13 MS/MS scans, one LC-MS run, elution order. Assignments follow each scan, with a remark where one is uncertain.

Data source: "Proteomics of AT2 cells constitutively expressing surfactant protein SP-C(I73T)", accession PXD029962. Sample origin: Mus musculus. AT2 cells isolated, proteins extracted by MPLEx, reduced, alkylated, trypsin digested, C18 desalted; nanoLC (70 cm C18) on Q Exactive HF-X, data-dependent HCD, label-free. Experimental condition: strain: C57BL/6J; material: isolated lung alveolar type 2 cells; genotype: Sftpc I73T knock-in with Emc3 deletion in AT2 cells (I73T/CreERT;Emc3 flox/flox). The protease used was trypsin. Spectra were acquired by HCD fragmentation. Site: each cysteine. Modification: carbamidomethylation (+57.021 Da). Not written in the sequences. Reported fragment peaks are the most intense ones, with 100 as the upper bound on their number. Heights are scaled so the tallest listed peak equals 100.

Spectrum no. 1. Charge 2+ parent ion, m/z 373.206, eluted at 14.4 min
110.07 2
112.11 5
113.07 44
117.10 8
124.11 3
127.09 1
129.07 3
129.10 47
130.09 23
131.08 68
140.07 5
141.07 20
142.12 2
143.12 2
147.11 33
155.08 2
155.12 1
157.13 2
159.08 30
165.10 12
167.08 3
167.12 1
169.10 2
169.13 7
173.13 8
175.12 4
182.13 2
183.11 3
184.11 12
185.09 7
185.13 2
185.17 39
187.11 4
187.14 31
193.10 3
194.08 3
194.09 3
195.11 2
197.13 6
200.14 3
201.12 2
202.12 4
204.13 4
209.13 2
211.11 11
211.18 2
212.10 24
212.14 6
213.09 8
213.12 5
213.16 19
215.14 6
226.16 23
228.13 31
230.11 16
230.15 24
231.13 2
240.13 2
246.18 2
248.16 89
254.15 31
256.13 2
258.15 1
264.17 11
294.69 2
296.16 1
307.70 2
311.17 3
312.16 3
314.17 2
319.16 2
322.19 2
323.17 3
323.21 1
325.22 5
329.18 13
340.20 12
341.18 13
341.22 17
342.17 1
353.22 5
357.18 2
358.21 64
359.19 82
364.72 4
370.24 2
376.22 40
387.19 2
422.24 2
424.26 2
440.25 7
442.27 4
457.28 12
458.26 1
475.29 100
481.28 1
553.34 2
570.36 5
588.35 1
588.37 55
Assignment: no peptide assigned

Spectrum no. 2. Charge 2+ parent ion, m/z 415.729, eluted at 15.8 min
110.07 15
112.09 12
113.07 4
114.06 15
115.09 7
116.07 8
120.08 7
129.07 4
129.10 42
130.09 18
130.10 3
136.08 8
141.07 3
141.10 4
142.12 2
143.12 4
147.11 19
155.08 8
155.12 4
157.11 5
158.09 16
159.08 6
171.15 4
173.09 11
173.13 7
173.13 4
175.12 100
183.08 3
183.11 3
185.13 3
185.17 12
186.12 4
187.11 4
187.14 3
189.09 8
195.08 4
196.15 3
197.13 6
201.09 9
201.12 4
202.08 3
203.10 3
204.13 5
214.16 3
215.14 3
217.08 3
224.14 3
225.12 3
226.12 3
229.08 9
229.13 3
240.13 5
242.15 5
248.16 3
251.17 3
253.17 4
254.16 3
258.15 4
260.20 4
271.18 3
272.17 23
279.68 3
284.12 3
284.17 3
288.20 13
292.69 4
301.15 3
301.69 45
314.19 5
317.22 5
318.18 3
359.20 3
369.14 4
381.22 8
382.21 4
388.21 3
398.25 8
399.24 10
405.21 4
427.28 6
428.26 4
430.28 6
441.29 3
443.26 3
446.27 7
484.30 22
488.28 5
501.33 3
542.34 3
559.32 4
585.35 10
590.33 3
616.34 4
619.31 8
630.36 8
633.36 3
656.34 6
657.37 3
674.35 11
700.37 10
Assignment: [Acetyl]-ADTGLRR (prob. 40%)
Fragment annotation:
175.12 y1 +R
501.33 y4 +GLR
251.17 y4++
301.69 y5++ +T
359.20 y6++ +D
114.06 b1 +[Acetyl]-A
229.08 b2 +D
656.34 b6
157.11 y1-H2O
158.09 y1-NH3
314.19 y2-NH3
427.28 y3-NH3
484.30 y4-NH3
585.35 y5-NH3
292.69 y5-H2O++
700.37 y6-NH3
369.14 b4-H2O
201.09 a2
428.26 int(TGLR)
112.09 immonium R-NH3

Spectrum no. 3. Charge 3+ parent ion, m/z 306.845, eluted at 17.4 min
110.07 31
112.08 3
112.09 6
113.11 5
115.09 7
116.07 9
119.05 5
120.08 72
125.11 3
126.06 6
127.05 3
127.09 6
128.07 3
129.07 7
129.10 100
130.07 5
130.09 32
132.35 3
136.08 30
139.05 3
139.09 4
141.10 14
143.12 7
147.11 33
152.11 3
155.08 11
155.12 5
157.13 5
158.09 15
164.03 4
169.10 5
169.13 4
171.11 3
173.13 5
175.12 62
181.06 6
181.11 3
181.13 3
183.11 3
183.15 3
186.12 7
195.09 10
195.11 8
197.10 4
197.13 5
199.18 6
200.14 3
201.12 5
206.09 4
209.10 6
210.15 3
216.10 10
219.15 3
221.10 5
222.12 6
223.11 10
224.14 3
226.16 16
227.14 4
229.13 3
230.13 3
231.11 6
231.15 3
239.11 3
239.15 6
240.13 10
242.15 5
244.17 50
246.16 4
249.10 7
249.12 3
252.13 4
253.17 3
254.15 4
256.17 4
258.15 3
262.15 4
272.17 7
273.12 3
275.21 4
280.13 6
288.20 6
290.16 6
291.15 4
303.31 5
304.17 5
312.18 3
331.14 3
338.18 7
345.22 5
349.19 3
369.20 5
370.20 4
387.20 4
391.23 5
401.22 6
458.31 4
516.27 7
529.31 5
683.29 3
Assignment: KATCLLGR (prob. 30%)
Fragment annotation:
175.12 y1 +R
345.22 y3 +LG
458.31 y4 +L
200.14 b2 +KA
231.11 b4++ +TC
158.09 y1-NH3
387.20 y7-NH3++
183.11 b2-NH3
112.09 immonium R-NH3

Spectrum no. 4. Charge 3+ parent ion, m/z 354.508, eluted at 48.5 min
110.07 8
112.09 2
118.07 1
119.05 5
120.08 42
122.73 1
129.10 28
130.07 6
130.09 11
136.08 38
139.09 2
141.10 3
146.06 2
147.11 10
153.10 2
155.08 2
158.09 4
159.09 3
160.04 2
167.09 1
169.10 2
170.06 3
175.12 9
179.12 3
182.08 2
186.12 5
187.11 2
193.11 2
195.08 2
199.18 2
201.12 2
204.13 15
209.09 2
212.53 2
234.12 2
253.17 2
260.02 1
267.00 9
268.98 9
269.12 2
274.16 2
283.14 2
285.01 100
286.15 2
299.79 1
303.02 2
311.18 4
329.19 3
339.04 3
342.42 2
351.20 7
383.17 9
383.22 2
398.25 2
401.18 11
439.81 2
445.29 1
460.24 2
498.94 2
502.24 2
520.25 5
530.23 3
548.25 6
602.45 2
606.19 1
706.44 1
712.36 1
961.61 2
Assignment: ERDFYFGK (prob. 95%)
Formula: C50H68N12O14; Matched intensity: 46%; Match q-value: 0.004
Fragment annotation:
147.11 y1 +K
204.13 y2 +G
351.20 y3 +F
286.15 b2 +ER
401.18 b3 +D
548.25 b4 +F
129.10 y1-H2O
130.09 y1-NH3
186.12 y2-H2O
187.11 y2-NH3
269.12 b2-NH3
383.17 b3-H2O
530.23 b4-H2O
520.25 a4
112.09 immonium R-NH3
120.08 immonium F
136.08 immonium Y

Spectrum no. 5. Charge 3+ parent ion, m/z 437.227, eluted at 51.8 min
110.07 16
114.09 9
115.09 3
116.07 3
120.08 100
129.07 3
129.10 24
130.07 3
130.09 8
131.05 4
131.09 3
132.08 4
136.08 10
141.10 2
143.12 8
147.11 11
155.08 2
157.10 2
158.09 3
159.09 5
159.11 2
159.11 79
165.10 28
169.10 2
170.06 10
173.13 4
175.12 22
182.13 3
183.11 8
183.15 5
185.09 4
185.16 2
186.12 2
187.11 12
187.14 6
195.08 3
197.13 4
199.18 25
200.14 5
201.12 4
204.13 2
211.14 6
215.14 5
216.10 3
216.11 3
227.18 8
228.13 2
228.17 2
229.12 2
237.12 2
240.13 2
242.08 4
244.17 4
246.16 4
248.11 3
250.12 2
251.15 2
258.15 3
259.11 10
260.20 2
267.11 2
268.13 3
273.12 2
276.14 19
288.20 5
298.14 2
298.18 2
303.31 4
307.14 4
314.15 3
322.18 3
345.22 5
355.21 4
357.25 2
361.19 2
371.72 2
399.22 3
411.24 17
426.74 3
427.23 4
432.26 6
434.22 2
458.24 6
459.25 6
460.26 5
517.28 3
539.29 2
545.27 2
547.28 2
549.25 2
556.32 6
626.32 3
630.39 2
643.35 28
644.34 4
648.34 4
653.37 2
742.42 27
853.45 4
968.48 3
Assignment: no confident match

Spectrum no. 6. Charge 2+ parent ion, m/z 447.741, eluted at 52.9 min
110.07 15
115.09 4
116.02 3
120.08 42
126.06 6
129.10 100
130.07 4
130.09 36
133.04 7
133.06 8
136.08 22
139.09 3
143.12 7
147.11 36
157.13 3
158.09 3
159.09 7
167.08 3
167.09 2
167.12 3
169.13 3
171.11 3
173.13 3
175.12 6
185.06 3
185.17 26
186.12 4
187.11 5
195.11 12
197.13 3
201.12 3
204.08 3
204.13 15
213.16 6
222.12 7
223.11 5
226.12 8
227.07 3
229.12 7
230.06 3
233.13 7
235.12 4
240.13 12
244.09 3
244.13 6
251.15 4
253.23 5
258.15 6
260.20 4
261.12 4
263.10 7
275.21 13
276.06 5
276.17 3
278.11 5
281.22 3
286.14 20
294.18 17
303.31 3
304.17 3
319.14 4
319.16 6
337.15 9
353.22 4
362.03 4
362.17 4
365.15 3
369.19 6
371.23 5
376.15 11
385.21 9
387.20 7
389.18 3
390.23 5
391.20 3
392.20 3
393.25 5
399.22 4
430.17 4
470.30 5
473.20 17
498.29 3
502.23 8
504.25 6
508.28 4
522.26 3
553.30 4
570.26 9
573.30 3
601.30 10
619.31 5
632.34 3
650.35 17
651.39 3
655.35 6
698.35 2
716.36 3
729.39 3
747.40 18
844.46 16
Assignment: LCLDVFK (prob. 35%); or QLMEVFK (prob. 25%)
Fragment annotation (first sequence):
147.11 y1 +K
294.18 y2 +F
393.25 y3 +V
508.28 y4 +D
391.20 y6++ +CL
387.20 b3 +LCL
502.23 b4 +D
601.30 b5 +V
129.10 y1-H2O
130.09 y1-NH3
276.17 y2-H2O
369.19 b3-H2O
573.30 a5
362.17 int(DVF)
120.08 immonium F
133.04 immonium C(cam)
Looks chimeric with: VLDGIPPPYDKK/3 at m/z 447.92, with b2 213.16, y2 275.21, b4 385.21, y3 390.23, b5 498.29, y4 553.30, y5 650.35, y6 747.40, y7 844.46

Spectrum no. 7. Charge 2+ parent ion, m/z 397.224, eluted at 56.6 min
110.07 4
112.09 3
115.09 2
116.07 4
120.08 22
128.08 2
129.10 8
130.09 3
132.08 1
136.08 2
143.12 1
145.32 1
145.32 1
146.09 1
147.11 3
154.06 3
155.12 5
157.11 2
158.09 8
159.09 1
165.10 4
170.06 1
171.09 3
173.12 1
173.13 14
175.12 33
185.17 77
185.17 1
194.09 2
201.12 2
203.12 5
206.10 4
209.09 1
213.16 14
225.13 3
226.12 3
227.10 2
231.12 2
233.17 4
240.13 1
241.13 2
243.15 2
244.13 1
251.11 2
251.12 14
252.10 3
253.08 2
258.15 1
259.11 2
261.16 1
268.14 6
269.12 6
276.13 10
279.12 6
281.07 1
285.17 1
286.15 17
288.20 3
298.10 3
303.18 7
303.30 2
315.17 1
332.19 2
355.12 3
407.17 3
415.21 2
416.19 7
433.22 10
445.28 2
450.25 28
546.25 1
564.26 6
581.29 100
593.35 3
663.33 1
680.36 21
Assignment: unassigned

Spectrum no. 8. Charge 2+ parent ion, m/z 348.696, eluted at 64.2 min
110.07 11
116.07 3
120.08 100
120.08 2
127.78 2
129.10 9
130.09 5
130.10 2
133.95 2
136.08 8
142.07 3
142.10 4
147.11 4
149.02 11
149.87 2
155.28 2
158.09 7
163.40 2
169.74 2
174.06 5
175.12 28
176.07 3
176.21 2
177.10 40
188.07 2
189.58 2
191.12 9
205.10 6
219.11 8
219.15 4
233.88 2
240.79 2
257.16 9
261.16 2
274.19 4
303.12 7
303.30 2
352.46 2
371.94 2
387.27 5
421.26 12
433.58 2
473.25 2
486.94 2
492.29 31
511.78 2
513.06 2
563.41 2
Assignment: not identified

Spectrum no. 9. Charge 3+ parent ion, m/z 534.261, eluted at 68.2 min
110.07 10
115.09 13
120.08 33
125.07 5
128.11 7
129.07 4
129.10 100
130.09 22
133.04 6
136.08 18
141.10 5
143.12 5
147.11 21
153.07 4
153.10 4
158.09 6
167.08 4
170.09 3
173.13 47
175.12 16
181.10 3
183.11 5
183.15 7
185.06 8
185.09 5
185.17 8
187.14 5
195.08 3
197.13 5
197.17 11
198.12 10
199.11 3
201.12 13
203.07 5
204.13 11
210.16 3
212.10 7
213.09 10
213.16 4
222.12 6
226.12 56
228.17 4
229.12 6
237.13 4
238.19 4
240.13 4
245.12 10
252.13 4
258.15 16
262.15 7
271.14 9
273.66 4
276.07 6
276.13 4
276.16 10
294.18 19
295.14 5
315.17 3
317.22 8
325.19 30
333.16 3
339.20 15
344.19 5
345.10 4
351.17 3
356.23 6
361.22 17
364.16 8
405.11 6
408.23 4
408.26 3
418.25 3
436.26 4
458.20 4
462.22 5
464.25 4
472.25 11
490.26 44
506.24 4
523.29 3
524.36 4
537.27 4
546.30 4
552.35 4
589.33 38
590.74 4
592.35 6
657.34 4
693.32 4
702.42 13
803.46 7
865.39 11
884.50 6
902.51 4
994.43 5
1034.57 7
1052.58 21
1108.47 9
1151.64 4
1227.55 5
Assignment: not identified

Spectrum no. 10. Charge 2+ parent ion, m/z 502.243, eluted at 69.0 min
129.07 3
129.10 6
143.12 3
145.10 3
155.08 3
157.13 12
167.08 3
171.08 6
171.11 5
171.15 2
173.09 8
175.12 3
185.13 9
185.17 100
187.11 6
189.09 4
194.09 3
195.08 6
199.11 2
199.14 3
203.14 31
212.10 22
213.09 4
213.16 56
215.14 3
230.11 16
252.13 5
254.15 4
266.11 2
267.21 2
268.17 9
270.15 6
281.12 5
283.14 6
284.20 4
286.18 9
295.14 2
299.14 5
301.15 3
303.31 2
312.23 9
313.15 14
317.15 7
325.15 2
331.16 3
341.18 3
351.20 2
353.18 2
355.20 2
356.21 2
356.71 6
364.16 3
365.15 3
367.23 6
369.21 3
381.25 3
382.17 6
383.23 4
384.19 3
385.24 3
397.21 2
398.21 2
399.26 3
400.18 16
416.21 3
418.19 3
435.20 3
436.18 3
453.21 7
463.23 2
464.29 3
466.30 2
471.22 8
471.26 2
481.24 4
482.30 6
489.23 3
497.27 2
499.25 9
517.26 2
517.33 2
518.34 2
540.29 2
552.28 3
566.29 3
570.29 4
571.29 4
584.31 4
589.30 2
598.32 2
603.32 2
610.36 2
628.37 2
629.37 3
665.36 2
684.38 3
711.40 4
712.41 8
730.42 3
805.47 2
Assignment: unknown

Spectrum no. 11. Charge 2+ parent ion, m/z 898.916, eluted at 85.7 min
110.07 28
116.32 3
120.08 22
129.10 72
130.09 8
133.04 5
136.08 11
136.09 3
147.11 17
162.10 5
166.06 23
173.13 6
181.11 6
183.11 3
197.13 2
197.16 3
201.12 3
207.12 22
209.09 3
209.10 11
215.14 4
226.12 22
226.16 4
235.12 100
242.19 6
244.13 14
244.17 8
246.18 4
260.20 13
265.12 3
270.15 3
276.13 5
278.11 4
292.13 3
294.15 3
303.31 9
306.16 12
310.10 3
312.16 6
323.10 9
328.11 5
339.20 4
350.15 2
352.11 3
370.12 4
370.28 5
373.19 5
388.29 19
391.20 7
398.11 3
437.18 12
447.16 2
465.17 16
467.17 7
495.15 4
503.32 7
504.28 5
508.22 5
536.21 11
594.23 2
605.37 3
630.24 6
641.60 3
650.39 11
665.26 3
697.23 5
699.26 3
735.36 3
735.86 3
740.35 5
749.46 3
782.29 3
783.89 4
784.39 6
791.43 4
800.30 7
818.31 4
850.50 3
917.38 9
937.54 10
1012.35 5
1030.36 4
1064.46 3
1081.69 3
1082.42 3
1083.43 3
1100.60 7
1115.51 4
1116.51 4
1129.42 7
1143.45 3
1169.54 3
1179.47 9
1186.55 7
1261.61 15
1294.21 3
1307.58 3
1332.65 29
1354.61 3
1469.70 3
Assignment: none found

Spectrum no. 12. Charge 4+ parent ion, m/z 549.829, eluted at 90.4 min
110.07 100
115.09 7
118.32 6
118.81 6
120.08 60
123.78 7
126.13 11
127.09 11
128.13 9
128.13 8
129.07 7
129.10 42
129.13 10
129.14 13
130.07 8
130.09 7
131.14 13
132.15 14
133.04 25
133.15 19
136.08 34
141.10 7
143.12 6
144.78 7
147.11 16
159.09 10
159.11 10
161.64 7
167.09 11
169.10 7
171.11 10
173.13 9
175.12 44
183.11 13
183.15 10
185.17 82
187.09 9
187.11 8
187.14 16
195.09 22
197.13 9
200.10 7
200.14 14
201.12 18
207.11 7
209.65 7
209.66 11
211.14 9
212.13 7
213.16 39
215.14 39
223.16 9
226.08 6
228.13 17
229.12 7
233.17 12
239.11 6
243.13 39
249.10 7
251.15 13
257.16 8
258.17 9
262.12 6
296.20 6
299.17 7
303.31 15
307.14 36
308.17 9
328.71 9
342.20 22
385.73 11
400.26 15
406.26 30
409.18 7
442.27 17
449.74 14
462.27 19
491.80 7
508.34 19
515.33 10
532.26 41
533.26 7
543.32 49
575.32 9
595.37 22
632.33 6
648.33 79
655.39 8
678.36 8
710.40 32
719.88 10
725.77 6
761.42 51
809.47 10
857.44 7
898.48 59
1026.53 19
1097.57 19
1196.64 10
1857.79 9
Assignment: unassigned

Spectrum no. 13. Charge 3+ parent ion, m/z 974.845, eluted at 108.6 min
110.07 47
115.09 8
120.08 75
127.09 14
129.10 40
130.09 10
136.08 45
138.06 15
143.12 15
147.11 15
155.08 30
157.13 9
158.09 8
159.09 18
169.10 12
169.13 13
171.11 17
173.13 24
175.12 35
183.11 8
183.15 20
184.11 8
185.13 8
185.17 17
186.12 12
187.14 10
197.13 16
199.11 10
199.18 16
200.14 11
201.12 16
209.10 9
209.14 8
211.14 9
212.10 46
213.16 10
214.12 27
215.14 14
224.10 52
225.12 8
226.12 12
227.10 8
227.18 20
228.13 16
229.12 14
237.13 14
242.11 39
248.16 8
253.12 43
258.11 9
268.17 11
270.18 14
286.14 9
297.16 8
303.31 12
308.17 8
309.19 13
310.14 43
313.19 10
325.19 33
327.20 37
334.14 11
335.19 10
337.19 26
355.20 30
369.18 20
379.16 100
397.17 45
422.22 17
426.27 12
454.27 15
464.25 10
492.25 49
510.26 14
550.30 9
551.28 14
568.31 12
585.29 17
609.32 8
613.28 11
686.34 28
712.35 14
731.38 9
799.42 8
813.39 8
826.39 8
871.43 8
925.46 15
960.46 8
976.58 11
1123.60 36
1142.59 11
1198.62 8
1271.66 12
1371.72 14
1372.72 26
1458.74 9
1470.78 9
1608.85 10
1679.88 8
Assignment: none found